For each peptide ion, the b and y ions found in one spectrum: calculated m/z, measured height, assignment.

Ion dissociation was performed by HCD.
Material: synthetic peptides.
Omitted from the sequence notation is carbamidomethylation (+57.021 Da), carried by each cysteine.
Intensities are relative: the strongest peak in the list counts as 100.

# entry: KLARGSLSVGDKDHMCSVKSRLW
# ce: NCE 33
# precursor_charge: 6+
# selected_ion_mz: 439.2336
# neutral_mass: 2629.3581
mz & Relative & annotation \\
176.12 & 2 & b5^3 \\
205.10 & 50 & y1 \\
235.17 & 2 & b4^2 \\
242.19 & 4 & b2 \\
281.16 & 1 & y4^2 \\
307.19 & 34 & b6^2 \\
318.18 & 7 & y2 \\
345.21 & 19 & y5^2 \\
363.73 & 51 & b7^2 \\
389.53 & 2 & y9^3 \\
394.74 & 7 & y6^2 \\
407.25 & 76 & b8^2 \\
435.22 & 7 & y10^3 \\
438.26 & 10 & y7^2 \\
456.78 & 2 & b9^2 \\
473.56 & 4 & y11^3 \\
516.26 & 32 & y12^3 \\
518.27 & 29 & y8^2 \\
554.60 & 18 & y13^3 \\
561.31 & 84 & y4 \\
573.61 & 100 & y14^3 \\
583.79 & 22 & y9^2 \\
606.63 & 12 & y15^3 \\
613.38 & 5 & b6 \\
635.64 & 8 & y16^3 \\
652.32 & 34 & y10^2 \\
689.41 & 64 & y5 \\
709.84 & 29 & y11^2 \\
726.46 & 6 & b7 \\
773.88 & 8 & y12^2 \\
788.48 & 10 & y6 \\
831.40 & 4 & y13^2 \\
859.91 & 9 & y14^2 \\
875.51 & 16 & y7 \\
1035.53 & 14 & b19^2 \\
1035.54 & 14 & y8 \\
1166.58 & 4 & y9 \\

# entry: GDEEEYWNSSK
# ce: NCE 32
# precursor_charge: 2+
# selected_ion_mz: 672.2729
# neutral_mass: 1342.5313
mz & Relative & annotation \\
147.11 & 13 & y1 \\
173.06 & 58 & b2 \\
234.14 & 23 & y2 \\
302.10 & 33 & b3 \\
321.18 & 49 & y3 \\
392.68 & 2 & y6^2 \\
431.14 & 12 & b4 \\
435.22 & 79 & y4 \\
560.18 & 5 & b5 \\
621.30 & 99 & y5 \\
723.25 & 2 & b6 \\
784.36 & 100 & y6 \\
909.33 & 2 & b7 \\
913.41 & 80 & y7 \\
1023.37 & 1 & b8 \\
1042.45 & 45 & y8 \\
1171.49 & 11 & y9 \\

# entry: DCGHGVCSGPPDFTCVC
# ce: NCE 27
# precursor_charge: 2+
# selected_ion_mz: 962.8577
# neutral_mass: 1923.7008
mz & Relative & annotation \\
179.05 & 100 & y1 \\
278.12 & 65 & y2 \\
438.15 & 46 & y3 \\
470.15 & 18 & b4 \\
514.19 & 8 & b10^2 \\
527.17 & 13 & b5 \\
539.20 & 17 & y4 \\
620.23 & 45 & b12^2 \\
626.24 & 57 & b6 \\
693.76 & 50 & b13^2 \\
744.29 & 45 & b14^2 \\
786.27 & 30 & b7 \\
824.30 & 44 & b15^2 \\
873.30 & 24 & b8 \\
873.84 & 27 & b16^2 \\
930.32 & 89 & b9 \\
995.40 & 70 & y8 \\
1027.37 & 25 & b10 \\
1052.42 & 23 & y9 \\
1139.45 & 10 & y10 \\
1239.45 & 44 & b12 \\
1386.52 & 48 & b13 \\
1487.57 & 35 & b14 \\
1647.60 & 29 & b15 \\
1746.67 & 15 & b16 \\

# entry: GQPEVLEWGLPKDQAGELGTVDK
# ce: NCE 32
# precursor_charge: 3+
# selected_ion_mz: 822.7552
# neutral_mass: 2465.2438
mz & Relative & annotation \\
147.11 & 11 & y1 \\
186.09 & 80 & b2 \\
262.14 & 24 & y2 \\
283.14 & 2 & b3 \\
361.21 & 12 & y3 \\
412.18 & 3 & b4 \\
462.26 & 8 & y4 \\
511.25 & 6 & b5 \\
519.28 & 24 & y5 \\
624.34 & 2 & b6 \\
630.83 & 7 & y12^2 \\
632.36 & 19 & y6 \\
679.35 & 88 & y13^2 \\
735.89 & 12 & y14^2 \\
753.38 & 2 & b7 \\
761.40 & 93 & y7 \\
764.40 & 38 & y15^2 \\
818.43 & 27 & y8 \\
857.44 & 56 & y16^2 \\
889.46 & 16 & y9 \\
921.97 & 38 & y17^2 \\
978.51 & 61 & y18^2 \\
1017.52 & 14 & y10 \\
1028.04 & 49 & y19^2 \\
1092.56 & 17 & y20^2 \\
1132.55 & 27 & y11 \\
1141.09 & 100 & y21^2 \\
1260.64 & 4 & y12 \\
1357.70 & 70 & y13 \\
1470.78 & 5 & y14 \\
1527.80 & 16 & y15 \\
1713.88 & 8 & y16 \\

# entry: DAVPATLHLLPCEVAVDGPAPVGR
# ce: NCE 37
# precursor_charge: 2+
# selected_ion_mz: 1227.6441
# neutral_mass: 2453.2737
mz & Relative & annotation \\
175.12 & 3 & y1 \\
187.07 & 6 & b2 \\
232.14 & 1 & y2 \\
286.14 & 3 & b3 \\
331.21 & 1 & y3 \\
428.26 & 6 & y4 \\
454.23 & 1 & b5 \\
499.30 & 1 & y5 \\
555.28 & 4 & b6 \\
596.35 & 3 & y6 \\
653.37 & 100 & y7 \\
668.36 & 4 & b7 \\
712.35 & 1 & y14^2 \\
768.40 & 4 & y8 \\
805.42 & 15 & b8 \\
867.47 & 2 & y9 \\
893.97 & 1 & y17^2 \\
918.50 & 8 & b9 \\
938.51 & 3 & y10 \\
1031.59 & 4 & b10 \\
1037.57 & 4 & y11 \\
1085.08 & 1 & y21^2 \\
1166.62 & 1 & y12 \\
1326.65 & 2 & y13 \\
1423.70 & 33 & y14 \\
1516.78 & 1 & b14 \\
1536.78 & 11 & y15 \\
1649.87 & 7 & y16 \\
1786.93 & 4 & y17 \\

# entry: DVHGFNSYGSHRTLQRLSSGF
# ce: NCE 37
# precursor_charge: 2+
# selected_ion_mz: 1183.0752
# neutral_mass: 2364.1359
mz & Relative & annotation \\
166.09 & 4 & y1 \\
223.11 & 7 & y2 \\
352.16 & 84 & b3 \\
409.18 & 63 & b4 \\
510.26 & 5 & y5 \\
556.25 & 16 & b5 \\
651.36 & 3 & y11^2 \\
666.36 & 11 & y6 \\
670.29 & 18 & b6 \\
723.38 & 4 & y13^2 \\
757.33 & 10 & b7 \\
794.42 & 10 & y7 \\
804.92 & 9 & y14^2 \\
848.43 & 11 & y15^2 \\
905.45 & 10 & y16^2 \\
907.50 & 17 & y8 \\
920.39 & 7 & b8 \\
928.45 & 14 & b16^2 \\
977.41 & 5 & b9 \\
978.99 & 8 & y17^2 \\
1007.50 & 15 & y18^2 \\
1008.55 & 25 & y9 \\
1076.03 & 19 & y19^2 \\
1100.54 & 10 & b20^2 \\
1125.56 & 100 & y20^2 \\